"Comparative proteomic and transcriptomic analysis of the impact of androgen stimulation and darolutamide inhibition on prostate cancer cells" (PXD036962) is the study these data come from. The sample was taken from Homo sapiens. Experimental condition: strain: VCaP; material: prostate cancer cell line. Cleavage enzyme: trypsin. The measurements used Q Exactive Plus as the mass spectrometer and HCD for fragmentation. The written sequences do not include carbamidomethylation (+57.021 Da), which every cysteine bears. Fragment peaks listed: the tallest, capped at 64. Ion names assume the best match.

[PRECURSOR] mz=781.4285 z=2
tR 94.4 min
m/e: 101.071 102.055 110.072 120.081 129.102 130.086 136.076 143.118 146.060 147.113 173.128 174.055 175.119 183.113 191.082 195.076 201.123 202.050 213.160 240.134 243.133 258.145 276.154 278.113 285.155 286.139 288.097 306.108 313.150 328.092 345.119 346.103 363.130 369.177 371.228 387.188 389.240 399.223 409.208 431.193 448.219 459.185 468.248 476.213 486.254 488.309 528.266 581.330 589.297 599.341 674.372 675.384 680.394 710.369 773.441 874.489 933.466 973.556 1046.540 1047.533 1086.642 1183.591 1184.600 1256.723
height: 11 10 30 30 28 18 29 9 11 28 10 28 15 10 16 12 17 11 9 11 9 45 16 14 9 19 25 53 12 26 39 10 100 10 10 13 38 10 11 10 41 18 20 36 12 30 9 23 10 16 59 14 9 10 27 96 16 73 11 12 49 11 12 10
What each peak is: y(1) at 147.113, y(2) at 276.154, y(3) at 389.240, y(4) at 488.309, y(6) at 674.372, y(7) at 773.441, y(8) at 874.489, y(9) at 973.556, y(10) at 1086.642, b(2) at 306.108, b(3) at 363.130, b(4) at 476.213, b(5) at 589.297, y(1)-H2O at 129.102, y(1)-NH3 at 130.086, y(2)-H2O at 258.145, y(3)-H2O at 371.228, y(5)-H2O at 599.341, b(2)-H2O at 288.097, b(3)-H2O at 345.119, a(1) at 191.082, a(2) at 278.113, a(4) at 448.219, internal VT-CO at 173.128, internal VT-H2O at 183.113, internal VT at 201.123, internal LV at 213.160, internal LE at 243.133, internal VGE at 286.139, internal TVGE at 387.188, internal GEVL at 399.223, immonium E at 102.055
Best hit: W[Dioxidation]SGLLVTVGEVLEK, good, 90%
PTMs: dioxidation on W1
Formula: C71H116N16O23
Precursor error: +1.6 ppm
Explained intensity: 67%
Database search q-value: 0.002
Protein: Protein PRRC1 (PRRC1, Q96M27)
Residues: 389-402
Measured neutral mass: 1560.842 Da
Residues the ladder does not order: W1-S2, G9-E10